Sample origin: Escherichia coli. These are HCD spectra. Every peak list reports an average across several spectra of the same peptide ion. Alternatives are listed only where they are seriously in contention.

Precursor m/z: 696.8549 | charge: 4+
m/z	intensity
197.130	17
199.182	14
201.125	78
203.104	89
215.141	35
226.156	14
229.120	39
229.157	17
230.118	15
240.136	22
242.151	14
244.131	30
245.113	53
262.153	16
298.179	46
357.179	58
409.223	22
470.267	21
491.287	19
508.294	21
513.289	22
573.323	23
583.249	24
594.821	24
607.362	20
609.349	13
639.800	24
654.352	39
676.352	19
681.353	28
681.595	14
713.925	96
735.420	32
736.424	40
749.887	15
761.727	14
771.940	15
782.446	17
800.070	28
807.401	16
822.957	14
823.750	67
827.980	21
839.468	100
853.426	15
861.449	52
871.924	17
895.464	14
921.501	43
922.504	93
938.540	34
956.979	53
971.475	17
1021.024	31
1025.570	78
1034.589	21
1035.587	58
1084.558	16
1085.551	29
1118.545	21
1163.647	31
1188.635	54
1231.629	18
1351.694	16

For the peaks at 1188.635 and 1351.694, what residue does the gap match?
For a gap of 163.059, the match is tyrosine (Y), with residue mass 163.063.

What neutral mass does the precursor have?
(m/z − 1.00728) × 4 = 2783.390 Da.

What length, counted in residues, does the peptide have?
A total of 25 residues.

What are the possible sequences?
TTIADIEKGLEDFYYSVGKYSASVK [confident]

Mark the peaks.
491.287 = y5+ | 654.352 = y6+ | 782.446 = y7+ | 839.468 = y8+ | 938.540 = y9+ | 1025.570 = y10+ | 513.289 = y10++ | 1188.635 = y11+ | 594.821 = y11++ | 1351.694 = y12+ | 676.352 = y12++ | 749.887 = y13++ | 807.401 = y14++ | 871.924 = y15++ | 956.979 = y17++ | 1021.024 = y18++ | 1085.551 = y19++ | 761.727 = y20+++ | 800.070 = y21+++ | 823.750 = y22+++ | 861.449 = y23+++ | 203.104 = b2+ | 229.157 = y2-NH3+ | 298.179 = b3-H2O+ | 197.130 = int(TI-H2O) | 201.125 = int(DI-CO) | 215.141 = int(TI) | 229.120 = int(DI) | 244.131 = int(SVG)